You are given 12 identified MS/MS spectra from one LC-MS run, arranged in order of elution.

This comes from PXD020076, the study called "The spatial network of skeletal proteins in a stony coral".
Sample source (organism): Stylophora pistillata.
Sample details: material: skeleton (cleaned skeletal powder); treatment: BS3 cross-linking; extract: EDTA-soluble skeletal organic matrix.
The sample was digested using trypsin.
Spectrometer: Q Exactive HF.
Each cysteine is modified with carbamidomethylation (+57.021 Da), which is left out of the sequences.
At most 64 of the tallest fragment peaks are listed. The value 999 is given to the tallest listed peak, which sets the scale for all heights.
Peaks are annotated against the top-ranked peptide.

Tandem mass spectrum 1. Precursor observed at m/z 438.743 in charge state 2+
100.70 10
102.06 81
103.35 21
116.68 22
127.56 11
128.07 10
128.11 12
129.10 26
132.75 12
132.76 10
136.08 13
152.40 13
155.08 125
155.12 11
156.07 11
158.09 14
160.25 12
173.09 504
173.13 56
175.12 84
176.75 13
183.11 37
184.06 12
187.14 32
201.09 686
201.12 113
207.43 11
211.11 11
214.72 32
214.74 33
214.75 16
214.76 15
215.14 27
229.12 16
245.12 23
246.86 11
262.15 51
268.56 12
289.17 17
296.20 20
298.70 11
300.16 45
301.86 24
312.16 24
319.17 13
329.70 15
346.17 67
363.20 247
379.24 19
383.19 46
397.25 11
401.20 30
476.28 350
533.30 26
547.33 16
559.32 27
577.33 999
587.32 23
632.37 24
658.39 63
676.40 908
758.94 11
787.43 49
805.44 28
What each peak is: 175.12 y1 | 262.15 y2 | 363.20 y3 | 476.28 y4 | 577.33 y5 | 289.17 y5++ | 676.40 y6 | 805.44 y7 | 201.09 b2 | 300.16 b3 | 401.20 b4 | 158.09 y1-NH3 | 245.12 y2-NH3 | 346.17 y3-NH3 | 559.32 y5-H2O | 658.39 y6-H2O | 329.70 y6-H2O++ | 787.43 y7-H2O | 383.19 b4-H2O | 173.09 a2 | 173.13 int VT-CO | 183.11 int VT-H2O | 187.14 int TI-CO | 201.12 int VT | 211.11 int EV-H2O | 215.14 int TI | 229.12 int EV | 102.06 imm E
Peptide matches:
1. AEVTITSR	99%
PTMs: none | Molecular formula: C36H65N11O14 | Source protein: MAM and LDL-receptor class A domain-containing protein 1 (M1TA72) | Position in protein: 127-134

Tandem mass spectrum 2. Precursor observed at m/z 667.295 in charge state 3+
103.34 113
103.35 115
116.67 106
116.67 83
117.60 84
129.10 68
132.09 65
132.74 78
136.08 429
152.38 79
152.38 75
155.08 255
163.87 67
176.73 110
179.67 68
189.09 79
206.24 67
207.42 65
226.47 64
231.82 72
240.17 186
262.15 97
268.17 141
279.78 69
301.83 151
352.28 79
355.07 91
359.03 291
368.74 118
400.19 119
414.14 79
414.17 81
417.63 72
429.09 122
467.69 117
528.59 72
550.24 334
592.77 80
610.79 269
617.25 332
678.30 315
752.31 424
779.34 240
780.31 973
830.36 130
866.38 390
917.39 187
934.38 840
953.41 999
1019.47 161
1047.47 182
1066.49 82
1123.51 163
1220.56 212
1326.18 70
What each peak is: 262.15 y2 | 550.24 y4 | 678.30 y5 | 779.34 y6 | 866.38 y7 | 953.41 y8 | 1066.49 y9 | 1123.51 y10 | 1220.56 y11 | 610.79 y11++ | 400.19 b3 | 617.25 b5 | 780.31 b6 | 934.38 b8 | 467.69 b8++ | 1047.47 b9 | 752.31 a6 | 1019.47 a9 | 155.08 int PG | 189.09 int ST | 268.17 int PGI | 136.08 imm Y
Peptide matches:
1. RQDCGYPGISSTQCQSR	99%
PTMs: only the fixed ones | Molecular formula: C78H126N28O30S2 | Source protein: MAM and LDL-receptor class A domain-containing protein 1 (MALRD1, A0A2B4S394) | Position in protein: 4646-4662

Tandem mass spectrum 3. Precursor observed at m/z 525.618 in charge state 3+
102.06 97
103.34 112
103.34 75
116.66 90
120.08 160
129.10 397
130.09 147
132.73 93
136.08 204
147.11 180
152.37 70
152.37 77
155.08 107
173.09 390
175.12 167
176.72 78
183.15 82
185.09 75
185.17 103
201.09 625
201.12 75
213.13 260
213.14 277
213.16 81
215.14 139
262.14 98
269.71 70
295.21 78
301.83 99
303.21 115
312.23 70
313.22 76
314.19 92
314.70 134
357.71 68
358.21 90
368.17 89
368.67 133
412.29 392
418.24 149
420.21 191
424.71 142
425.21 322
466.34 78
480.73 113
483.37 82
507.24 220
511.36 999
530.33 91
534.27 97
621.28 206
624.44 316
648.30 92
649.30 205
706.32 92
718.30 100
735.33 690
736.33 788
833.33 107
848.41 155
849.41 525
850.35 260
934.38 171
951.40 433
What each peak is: 147.11 y1 | 262.14 y2 | 420.21 y4 | 507.24 y5 | 621.28 y6 | 735.33 y7 | 368.17 y7++ | 850.35 y8 | 951.40 y9 | 313.22 b3 | 412.29 b4 | 511.36 b5 | 624.44 b6 | 129.10 y1-H2O | 130.09 y1-NH3 | 173.09 y3-H2O++ | 718.30 y7-NH3 | 833.33 y8-NH3 | 934.38 y9-NH3 | 295.21 b3-H2O | 483.37 a5 | 185.17 int LV-CO | 213.16 int LV | 215.14 int IT | 312.23 int LVV
Peptide matches:
1. KALVVITDNNSGTDK	99%
PTMs: none | Molecular formula: C66H115N19O25 | Source protein: Hemicentin-like protein (g11674, M1HHN9) | Position in protein: 385-399

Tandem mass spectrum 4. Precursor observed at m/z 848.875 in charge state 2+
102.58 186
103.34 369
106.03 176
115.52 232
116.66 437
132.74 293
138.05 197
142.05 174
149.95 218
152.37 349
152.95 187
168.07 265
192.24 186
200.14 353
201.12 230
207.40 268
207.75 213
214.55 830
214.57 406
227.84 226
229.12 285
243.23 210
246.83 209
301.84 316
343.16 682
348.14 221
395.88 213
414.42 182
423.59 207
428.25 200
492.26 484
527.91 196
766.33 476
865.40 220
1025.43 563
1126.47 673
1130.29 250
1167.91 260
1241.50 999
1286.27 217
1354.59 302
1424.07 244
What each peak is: 492.26 y4 | 766.33 y6 | 865.40 y7 | 1025.43 y8 | 1126.47 y9 | 1241.50 y10 | 1354.59 y11 | 229.12 b2 | 343.16 b3 | 201.12 a2
Peptide matches:
1. VENIDTCVCNPGYR	99%
PTMs: only the fixed ones | Molecular formula: C69H109N21O25S2 | Source protein: Stabilin-2 (STAB2, A0A2B4S9A7) | Position in protein: 109-122

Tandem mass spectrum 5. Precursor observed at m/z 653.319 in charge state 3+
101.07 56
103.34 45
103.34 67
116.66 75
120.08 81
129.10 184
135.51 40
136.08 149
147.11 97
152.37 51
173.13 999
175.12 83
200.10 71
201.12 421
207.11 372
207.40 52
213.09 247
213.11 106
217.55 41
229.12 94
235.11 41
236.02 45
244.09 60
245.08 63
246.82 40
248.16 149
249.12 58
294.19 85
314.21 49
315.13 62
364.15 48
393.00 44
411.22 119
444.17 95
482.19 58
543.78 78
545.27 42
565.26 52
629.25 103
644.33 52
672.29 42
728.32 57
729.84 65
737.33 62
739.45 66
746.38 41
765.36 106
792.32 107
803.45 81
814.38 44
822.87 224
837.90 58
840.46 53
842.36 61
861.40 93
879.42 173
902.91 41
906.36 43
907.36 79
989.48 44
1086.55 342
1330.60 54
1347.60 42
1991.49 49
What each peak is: 147.11 y1 | 248.16 y2 | 411.22 y3 | 746.38 y6 | 861.40 y7 | 1086.55 y9 | 543.78 y9++ | 1330.60 y11 | 729.84 y12++ | 765.36 y13++ | 822.87 y14++ | 879.42 y15++ | 201.12 b2 | 314.21 b3 | 129.10 y1-H2O | 173.13 a2 | 200.10 int AQ | 229.12 int ID | 245.08 int ED | 315.13 int DAQ | 444.17 int DAQE | 101.07 imm Q | 136.08 imm Y
Peptide matches:
1. SLIDAQEDPKDATYYTK	99%
PTMs: none | Molecular formula: C86H132N20O32 | Source protein: protein disulfide-isomerase (PDIL2-1, A0A2B4T1J6) | Position in protein: 288-304

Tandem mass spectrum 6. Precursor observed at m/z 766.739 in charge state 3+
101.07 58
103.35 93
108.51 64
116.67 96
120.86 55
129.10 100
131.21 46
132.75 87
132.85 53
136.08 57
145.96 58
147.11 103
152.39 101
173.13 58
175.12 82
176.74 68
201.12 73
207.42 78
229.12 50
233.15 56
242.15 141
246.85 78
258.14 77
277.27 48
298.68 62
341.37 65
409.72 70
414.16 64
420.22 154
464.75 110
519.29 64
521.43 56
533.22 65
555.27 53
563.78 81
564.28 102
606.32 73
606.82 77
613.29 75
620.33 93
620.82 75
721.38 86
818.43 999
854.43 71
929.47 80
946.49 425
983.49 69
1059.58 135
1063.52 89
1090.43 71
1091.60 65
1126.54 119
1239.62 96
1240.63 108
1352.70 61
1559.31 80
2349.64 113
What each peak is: 175.12 y1 | 420.22 y4 | 519.29 y5 | 620.33 y6 | 721.38 y7 | 818.43 y8 | 409.72 y8++ | 946.49 y9 | 1059.58 y10 | 414.16 b4 | 613.29 b6 | 854.43 b8 | 1126.54 b11 | 563.78 b11++ | 1239.62 b12 | 1352.70 b13 | 929.47 y9-NH3 | 464.75 y9-H2O++ | 606.82 y12-NH3++ | 555.27 b11-NH3++ | 173.13 int TV-CO | 201.12 int TV | 242.15 int QL | 258.14 int SGL | 101.07 imm Q | 564.28 b11++ M+1 | 1240.63 b12 M+1
Peptide matches:
1. SPNDKAQLQSGLIQPTTVTSGR	99%
PTMs: none | Molecular formula: C96H164N30O35

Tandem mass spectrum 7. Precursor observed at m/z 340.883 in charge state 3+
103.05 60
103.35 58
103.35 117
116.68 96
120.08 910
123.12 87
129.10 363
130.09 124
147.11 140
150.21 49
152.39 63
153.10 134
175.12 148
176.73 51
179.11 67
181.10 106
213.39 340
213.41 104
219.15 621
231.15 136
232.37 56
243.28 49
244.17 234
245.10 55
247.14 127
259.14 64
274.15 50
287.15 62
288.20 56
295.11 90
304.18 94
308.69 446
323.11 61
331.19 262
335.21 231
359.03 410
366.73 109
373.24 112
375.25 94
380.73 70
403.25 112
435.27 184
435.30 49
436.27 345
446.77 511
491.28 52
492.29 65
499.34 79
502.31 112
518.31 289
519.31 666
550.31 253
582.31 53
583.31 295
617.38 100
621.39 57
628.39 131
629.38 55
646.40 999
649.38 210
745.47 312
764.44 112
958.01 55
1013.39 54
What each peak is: 147.11 y1 | 244.17 y2 | 499.34 y4 | 646.40 y5 | 745.47 y6 | 373.24 y6++ | 446.77 y7++ | 129.10 y1-H2O | 130.09 y1-NH3 | 629.38 y5-NH3 | 259.14 b2-NH3 | 331.19 b5-NH3++ | 380.73 b6-NH3++ | 335.21 precursor-NH3+++ | 403.25 int VFR | 502.31 int VFRV | 550.31 int FVFR | 120.08 imm F
Peptide matches:
1. KFVFRVPK	99%
PTMs: none | Molecular formula: C51H81N13O9 | Source protein: Uncharacterized protein (AWC38_SpisGene3547, A0A2B4SRX6) | Position in protein: 352-359

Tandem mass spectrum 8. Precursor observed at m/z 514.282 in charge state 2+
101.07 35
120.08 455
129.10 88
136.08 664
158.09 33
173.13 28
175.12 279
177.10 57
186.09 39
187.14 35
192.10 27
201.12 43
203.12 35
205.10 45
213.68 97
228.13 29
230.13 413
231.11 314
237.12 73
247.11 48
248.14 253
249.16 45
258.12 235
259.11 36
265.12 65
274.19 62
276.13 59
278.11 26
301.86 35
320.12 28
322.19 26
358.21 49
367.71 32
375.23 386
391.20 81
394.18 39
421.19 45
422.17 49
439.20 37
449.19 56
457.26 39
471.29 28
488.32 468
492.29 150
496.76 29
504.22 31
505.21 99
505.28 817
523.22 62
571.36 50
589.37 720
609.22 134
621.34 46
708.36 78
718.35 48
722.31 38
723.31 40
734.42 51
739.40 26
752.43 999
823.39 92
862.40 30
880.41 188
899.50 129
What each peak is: 175.12 y1 | 274.19 y2 | 375.23 y3 | 488.32 y4 | 589.37 y5 | 752.43 y6 | 899.50 y7 | 276.13 b2 | 439.20 b3 | 158.09 y1-NH3 | 358.21 y3-NH3 | 471.29 y4-NH3 | 571.36 y5-H2O | 734.42 y6-H2O | 367.71 y6-H2O++ | 258.12 b2-H2O | 259.11 b2-NH3 | 421.19 b3-H2O | 422.17 b3-NH3 | 523.22 b4-NH3 | 101.07 a1 | 248.14 a2 | 505.28 precursor-H2O++ | 173.13 int TV-CO | 201.12 int TV | 237.12 int YT-CO | 247.11 int YT-H2O | 265.12 int YT | 120.08 imm F | 136.08 imm Y
Peptide matches:
1. QFYTLTVR	99%
PTMs: none | Molecular formula: C48H74N12O13 | Source protein: Protocadherin Fat 4 (FAT4, A0A2B4T2G2) | Position in protein: 1771-1778

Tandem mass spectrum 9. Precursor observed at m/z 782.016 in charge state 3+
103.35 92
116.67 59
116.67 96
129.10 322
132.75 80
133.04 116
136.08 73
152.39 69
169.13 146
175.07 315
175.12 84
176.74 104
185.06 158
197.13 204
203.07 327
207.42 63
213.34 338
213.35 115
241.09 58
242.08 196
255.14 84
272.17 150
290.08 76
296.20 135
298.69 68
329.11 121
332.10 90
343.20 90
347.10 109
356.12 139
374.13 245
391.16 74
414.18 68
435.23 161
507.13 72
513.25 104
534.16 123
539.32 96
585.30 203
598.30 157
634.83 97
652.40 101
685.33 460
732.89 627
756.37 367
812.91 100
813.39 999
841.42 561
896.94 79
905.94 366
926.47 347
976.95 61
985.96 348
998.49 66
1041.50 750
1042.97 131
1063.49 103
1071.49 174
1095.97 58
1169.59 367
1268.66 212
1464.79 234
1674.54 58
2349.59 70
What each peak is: 175.12 y1 | 272.17 y2 | 435.23 y3 | 598.30 y4 | 685.33 y5 | 756.37 y6 | 813.39 y7 | 926.47 y8 | 1041.50 y9 | 1169.59 y10 | 585.30 y10++ | 1268.66 y11 | 634.83 y11++ | 1464.79 y13 | 732.89 y13++ | 812.91 y14++ | 841.42 y15++ | 905.94 y16++ | 985.96 y17++ | 1042.97 y18++ | 1071.49 y19++ | 203.07 b2 | 374.13 b4 | 534.16 b5 | 255.14 y2-NH3 | 896.94 y16-H2O++ | 976.95 y17-H2O++ | 185.06 b2-H2O | 242.08 b3-H2O | 356.12 b4-H2O | 175.07 a2 | 169.13 int PV-CO | 197.13 int PV | 290.08 int CE | 296.20 int PVV | 332.10 int GNC | 343.20 int VKD | 347.10 int CEG | 414.18 int GCPV | 507.13 int CEGC | 539.32 int PVVKD | 652.40 int PVVKDL | 133.04 imm C(cam) | 136.08 imm Y
Peptide matches:
1. DSGNCEGCPVVKDLGASYYPR	99%
PTMs: only the fixed ones | Molecular formula: C98H150N28O35S2 | Source protein: Uncharacterized protein (AWC38_SpisGene13927, A0A2B4RVF2) | Position in protein: 103-123

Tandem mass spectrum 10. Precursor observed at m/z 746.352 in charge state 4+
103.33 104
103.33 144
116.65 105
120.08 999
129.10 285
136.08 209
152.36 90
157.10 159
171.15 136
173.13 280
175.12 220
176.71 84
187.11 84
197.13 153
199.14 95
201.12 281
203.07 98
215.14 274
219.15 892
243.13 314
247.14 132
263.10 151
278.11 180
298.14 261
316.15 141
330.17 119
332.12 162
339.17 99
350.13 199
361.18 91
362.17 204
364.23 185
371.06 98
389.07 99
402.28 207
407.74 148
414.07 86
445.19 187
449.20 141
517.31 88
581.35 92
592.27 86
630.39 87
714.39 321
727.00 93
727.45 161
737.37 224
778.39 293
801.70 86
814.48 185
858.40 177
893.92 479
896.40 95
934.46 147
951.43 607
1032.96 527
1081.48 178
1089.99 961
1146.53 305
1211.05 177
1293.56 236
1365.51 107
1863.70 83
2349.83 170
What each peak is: 175.12 y1 | 402.28 y3 | 517.31 y4 | 630.39 y5 | 727.45 y6 | 364.23 y6++ | 814.48 y7 | 407.74 y7++ | 778.39 y13++ | 858.40 y14++ | 893.92 y15++ | 951.43 y16++ | 1032.96 y17++ | 1089.99 y18++ | 727.00 y18+++ | 1146.53 y19++ | 1211.05 y20++ | 247.14 b2 | 362.17 b3 | 449.20 b4 | 1081.48 y18-NH3++ | 219.15 a2 | 173.13 int SL-CO | 201.12 int SL | 203.07 int DS | 215.14 int LE-CO | 243.13 int LE | 263.10 int FD | 278.11 int NY | 298.14 int DSL-H2O | 316.15 int DSL | 330.17 int SLE | 332.12 int FDS-H2O | 350.13 int FDS | 445.19 int DSLE | 120.08 imm F | 136.08 imm Y
Peptide matches:
1. VFDSLEINYDACPRDEEDSPIDKVR	99%
PTMs: only the fixed ones | Molecular formula: C127H196N34O47S | Source protein: Calsyntenin-2 (CLSTN2, A0A2B4S5H8) | Position in protein: 728-752

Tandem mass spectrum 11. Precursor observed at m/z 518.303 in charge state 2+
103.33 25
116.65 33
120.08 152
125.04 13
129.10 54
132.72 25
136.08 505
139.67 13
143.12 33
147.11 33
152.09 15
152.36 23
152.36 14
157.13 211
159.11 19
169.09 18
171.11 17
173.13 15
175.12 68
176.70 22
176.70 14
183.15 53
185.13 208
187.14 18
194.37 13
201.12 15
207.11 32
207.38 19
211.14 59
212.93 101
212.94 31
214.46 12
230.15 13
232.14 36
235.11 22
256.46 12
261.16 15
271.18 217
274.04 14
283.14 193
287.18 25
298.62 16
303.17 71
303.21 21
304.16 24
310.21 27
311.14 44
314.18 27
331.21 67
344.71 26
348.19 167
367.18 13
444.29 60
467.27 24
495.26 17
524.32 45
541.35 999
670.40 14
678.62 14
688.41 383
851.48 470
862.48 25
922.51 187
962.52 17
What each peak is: 175.12 y1 | 232.14 y2 | 331.21 y3 | 444.29 y4 | 541.35 y5 | 271.18 y5++ | 688.41 y6 | 344.71 y6++ | 851.48 y7 | 922.51 y8 | 185.13 b2 | 348.19 b3 | 495.26 b4 | 314.18 y3-NH3 | 524.32 y5-NH3 | 157.13 a2 | 467.27 a4 | 183.15 int PI-CO | 207.11 int AY-CO | 211.14 int PI | 235.11 int AY | 283.14 int YF-CO | 310.21 int PIV | 311.14 int YF | 120.08 imm F | 136.08 imm Y
Peptide matches:
1. LAYFPIVGR	99%
PTMs: none | Molecular formula: C51H78N12O11 | Source protein: Hexosyltransferase (B4GALNT4, A0A2B4SRB1) | Position in protein: 563-571

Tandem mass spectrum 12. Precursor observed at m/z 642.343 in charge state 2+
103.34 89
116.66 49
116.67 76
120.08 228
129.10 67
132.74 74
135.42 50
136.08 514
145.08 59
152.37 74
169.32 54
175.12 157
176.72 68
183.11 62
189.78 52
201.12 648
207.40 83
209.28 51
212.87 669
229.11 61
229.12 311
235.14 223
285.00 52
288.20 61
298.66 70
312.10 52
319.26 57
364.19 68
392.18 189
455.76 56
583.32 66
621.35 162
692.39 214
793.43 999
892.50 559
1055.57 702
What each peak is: 175.12 y1 | 288.20 y2 | 621.35 y4 | 692.39 y5 | 793.43 y6 | 892.50 y7 | 1055.57 y8 | 229.12 b2 | 392.18 b3 | 201.12 a2 | 364.19 a3 | 120.08 imm F | 136.08 imm Y
Peptide matches:
1. DIYVTAWFLR	99%
PTMs: none | Molecular formula: C63H90N14O15 | Source protein: Apolipophorin (2, A0A2B4RUI0) | Position in protein: 2240-2249